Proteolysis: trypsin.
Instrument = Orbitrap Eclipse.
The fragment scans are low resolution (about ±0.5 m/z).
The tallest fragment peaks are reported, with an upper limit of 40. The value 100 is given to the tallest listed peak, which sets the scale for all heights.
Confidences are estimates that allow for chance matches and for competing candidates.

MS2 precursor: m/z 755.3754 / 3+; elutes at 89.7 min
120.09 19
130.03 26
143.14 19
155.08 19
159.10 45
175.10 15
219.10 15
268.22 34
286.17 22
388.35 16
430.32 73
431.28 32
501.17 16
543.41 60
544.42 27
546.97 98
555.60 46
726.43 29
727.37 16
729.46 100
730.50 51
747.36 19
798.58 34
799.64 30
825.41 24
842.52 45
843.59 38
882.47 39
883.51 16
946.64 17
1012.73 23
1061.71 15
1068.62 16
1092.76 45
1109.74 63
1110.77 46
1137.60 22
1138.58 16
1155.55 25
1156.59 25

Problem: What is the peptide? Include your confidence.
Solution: VSHDDGDVGWSPGLLWLPASR (confidence 99%)

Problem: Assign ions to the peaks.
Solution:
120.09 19 ?
130.03 26 ?
143.14 19 ?
155.08 19 ?
159.10 45 immonium W
175.10 15 y1
219.10 15 ?
268.22 34 ?
286.17 22 ?
388.35 16 ?
430.32 73 y4
431.28 32 ?
501.17 16 ?
543.41 60 y5
544.42 27 y5 M+1
546.97 98 ?
555.60 46 y10²⁺
726.43 29 b7
727.37 16 b7 M+1
729.46 100 y6
730.50 51 y6 M+1
747.36 19 ?
798.58 34 ?
799.64 30 ?
825.41 24 b8
842.52 45 y7
843.59 38 ?
882.47 39 b9
883.51 16 b9 M+1
946.64 17 ?
1012.73 23 y9
1061.71 15 ?
1068.62 16 b10
1092.76 45 ?
1109.74 63 y10
1110.77 46 y10 M+1
1137.60 22 b11-H2O
1138.58 16 b11-H2O M+1
1155.55 25 b11
1156.59 25 ?